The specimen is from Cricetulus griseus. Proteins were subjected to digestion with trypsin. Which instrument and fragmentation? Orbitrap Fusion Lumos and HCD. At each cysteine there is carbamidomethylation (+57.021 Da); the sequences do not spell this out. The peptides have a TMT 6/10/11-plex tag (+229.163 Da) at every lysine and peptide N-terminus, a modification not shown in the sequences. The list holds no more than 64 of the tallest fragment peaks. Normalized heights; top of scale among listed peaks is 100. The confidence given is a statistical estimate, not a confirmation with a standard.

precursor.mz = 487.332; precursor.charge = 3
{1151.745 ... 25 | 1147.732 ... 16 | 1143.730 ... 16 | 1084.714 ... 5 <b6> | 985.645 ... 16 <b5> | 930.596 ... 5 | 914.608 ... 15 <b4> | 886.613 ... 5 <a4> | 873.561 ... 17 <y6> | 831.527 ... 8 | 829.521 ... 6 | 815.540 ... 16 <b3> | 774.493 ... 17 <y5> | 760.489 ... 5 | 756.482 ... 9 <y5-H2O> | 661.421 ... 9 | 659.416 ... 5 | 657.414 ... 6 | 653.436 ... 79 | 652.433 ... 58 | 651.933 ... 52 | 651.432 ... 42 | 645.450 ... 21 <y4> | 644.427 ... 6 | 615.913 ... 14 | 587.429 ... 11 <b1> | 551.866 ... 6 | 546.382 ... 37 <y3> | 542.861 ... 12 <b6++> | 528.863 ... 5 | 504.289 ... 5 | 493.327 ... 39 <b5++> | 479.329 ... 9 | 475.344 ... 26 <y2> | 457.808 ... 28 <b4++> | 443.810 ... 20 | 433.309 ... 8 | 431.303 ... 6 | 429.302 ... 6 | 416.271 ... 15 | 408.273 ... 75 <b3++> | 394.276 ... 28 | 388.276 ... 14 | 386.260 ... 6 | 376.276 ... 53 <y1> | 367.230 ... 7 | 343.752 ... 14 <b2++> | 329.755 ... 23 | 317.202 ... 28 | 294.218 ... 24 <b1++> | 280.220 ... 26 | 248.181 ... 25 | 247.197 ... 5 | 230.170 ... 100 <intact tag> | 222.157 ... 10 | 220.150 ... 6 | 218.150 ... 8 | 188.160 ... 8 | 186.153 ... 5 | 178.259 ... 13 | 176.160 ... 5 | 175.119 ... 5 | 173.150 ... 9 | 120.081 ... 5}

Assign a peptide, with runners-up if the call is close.
KVEVAVK (almost certain)